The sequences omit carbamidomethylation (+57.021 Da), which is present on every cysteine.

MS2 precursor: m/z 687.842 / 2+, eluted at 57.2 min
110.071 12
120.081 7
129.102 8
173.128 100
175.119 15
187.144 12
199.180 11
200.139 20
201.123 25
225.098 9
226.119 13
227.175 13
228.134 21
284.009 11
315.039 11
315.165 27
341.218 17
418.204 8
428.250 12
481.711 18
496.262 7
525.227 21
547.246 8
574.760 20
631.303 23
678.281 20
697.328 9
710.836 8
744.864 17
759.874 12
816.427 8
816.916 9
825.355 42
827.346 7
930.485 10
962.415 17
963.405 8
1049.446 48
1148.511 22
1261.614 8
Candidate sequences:
* LLVSHFMENER (very strong, 99%)
Formula: C60H95N17O18S
Theoretical neutral mass: 1373.6762 Da
Intensity explained: 45%
Bond coverage: 9 of 10
Protein match: Ephexin-1 (NGEF, Q8N5V2)
Position in protein: 294-304
Protein's organism: Homo sapiens
What each peak is:
mz,ion
1049.446,y8
825.355,y6
631.303,y10(2+)
1148.511,y9
525.227,y8(2+)
678.281,y5
574.760,y9(2+)
481.711,y7(2+)
962.415,y7
175.119,y1
227.175,b2
110.071,imm H
199.180,a2
225.098,int(SH)
547.246,y4
418.204,y3
120.081,imm F

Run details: The analysed material came from Homo sapiens. Fragment ions were generated by HCD.